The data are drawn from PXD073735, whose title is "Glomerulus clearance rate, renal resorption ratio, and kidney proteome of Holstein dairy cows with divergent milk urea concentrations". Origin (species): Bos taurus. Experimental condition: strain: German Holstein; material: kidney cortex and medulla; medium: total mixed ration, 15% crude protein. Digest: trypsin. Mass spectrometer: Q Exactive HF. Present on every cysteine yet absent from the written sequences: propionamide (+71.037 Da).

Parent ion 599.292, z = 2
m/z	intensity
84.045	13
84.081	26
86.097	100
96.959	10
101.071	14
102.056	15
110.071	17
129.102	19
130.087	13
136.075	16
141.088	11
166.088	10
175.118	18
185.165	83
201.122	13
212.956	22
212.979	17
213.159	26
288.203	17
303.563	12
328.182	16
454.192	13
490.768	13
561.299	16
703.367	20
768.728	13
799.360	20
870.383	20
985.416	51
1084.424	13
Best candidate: VLDASSSDFTR (0.90)
Modified residues: none; Monoisotopic mass: 1196.5673 Da; Matched intensity: 50%; Protein match: Ribosomal RNA processing 12 homolog (RRP12, A0A3Q1M070); Residues: 787-797
Peak assignments:
  86.097 imm L/I
  185.165 a2+
  985.416 y9+
  213.159 b2+
  870.383 y8+
  799.360 y7+
  175.118 y1+
  328.182 b3+